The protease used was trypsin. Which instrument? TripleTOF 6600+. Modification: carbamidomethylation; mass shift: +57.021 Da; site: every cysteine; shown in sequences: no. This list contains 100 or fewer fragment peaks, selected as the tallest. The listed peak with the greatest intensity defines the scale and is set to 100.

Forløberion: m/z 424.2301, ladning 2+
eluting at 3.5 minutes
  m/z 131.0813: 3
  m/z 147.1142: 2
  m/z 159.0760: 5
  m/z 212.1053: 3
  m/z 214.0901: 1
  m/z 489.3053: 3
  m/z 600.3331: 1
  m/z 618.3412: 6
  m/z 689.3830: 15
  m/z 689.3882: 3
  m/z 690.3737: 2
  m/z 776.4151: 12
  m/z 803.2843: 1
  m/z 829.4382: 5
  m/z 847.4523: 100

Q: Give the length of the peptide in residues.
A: Number of residues: 8.

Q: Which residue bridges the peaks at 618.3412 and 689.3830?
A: Here the gap is 71.0418, a match for alanine (A) with its residue mass of 71.0371.

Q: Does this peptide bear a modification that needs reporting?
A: No modifications to list.

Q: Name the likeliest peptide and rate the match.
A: ASAEDVKK
Confidence in the match: confident, 99%

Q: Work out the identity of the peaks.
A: 847.4523 [p]; 689.3830 [y6]; 776.4151 [y7]; 618.3412 [y5]; 159.0760 [b2]; 131.0813 [a2]; 212.1053 [b3-H2O]; 489.3053 [y4]; 147.1142 [y1]; 600.3331 [y5-H2O]

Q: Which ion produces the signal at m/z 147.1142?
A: The peak at m/z 147.1142 comes from y1, that is, the last residue (K), charge 1+.

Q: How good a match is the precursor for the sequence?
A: The m/z should be 424.2296 in theory, so the error is +1.1 ppm.

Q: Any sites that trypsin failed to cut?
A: The peptide has 1, after K7.

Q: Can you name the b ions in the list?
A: b2.